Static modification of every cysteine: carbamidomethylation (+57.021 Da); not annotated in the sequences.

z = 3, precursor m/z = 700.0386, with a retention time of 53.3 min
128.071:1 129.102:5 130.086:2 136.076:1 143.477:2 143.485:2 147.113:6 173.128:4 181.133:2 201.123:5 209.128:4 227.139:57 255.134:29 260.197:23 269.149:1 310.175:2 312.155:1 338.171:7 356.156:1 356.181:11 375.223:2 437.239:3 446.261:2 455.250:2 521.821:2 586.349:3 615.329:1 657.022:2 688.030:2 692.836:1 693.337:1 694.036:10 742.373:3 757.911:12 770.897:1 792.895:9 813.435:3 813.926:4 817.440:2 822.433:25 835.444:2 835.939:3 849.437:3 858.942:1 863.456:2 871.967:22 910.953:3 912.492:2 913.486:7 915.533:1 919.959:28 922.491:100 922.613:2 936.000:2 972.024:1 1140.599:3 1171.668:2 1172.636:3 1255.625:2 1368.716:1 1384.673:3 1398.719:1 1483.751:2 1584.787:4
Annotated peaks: 147.113 y1 +K, 260.197 y2 +L, 375.223 y3 +D, 446.261 y4 +A, 521.821 y9++, 1171.668 y10 +E, 586.349 y10++, 757.911 y13++ +DLD, 822.433 y14++ +E, 871.967 y15++ +V, 922.491 y16++ +T, 615.329 y16+++, 972.024 y17++ +V, 255.134 b2 +[Delta:H(2)C(2)]-EV, 356.181 b3 +T, 455.250 b4 +V, 919.959 b16++, 129.102 y1-H2O, 130.086 y1-NH3, 813.435 y14-H2O++, 813.926 y14-NH3++, 863.456 y15-NH3++, 913.486 y16-H2O++, 338.171 b3-H2O, 437.239 b4-H2O, 910.953 b16-H2O++, 128.071 a1, 227.139 a2, 694.036 precursor-H2O+++, 173.128 int(VT-CO), 201.123 int(VT)
Assignment: [Delta:H(2)C(2)]-EVTVEDLDEKRAQIADLK
Match probability: 90%
Monoisotopic mass: 2097.0954 Da; Mass error: -0.7 ppm; Explained intensity: 84%; Neutral mass: 2097.094 Da

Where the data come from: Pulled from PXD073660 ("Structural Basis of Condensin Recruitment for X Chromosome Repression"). The sample was prepared from Caenorhabditis elegans. Sample details: treatment: BS3 cross-linking; dose: 0.5 mM BS3; extract: in-gel trypsin digest of cross-linked bands. The enzyme used for digestion was trypsin. Note that the instrument was Orbitrap Ascend.